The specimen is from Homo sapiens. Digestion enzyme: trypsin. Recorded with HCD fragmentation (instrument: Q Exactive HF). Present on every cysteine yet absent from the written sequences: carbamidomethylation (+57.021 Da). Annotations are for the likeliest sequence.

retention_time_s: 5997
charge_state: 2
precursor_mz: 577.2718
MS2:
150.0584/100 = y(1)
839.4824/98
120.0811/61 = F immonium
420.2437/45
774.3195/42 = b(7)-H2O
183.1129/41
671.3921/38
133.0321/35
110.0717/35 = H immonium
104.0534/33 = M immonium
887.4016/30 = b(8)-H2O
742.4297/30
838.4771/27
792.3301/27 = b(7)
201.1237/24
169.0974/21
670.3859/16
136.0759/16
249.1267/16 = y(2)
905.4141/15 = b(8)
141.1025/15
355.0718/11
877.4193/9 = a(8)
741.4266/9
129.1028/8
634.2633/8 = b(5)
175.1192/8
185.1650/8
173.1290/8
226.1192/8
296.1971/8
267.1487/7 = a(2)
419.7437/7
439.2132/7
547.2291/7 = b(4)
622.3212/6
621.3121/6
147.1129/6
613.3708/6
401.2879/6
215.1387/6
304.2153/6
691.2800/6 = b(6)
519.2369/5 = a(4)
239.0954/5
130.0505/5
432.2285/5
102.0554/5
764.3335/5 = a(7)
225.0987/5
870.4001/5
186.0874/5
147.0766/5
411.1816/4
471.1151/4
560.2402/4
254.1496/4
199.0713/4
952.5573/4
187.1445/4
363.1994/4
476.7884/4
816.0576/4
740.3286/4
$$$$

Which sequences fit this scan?
FFDHSGTLVM (99%)

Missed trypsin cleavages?
No missed cleavages.

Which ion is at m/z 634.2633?
For m/z 634.2633, the assignment is b(5): the first 5 residues (FFDHS), charge 1+.

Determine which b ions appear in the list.
b4, b5, b6, b7 and b8.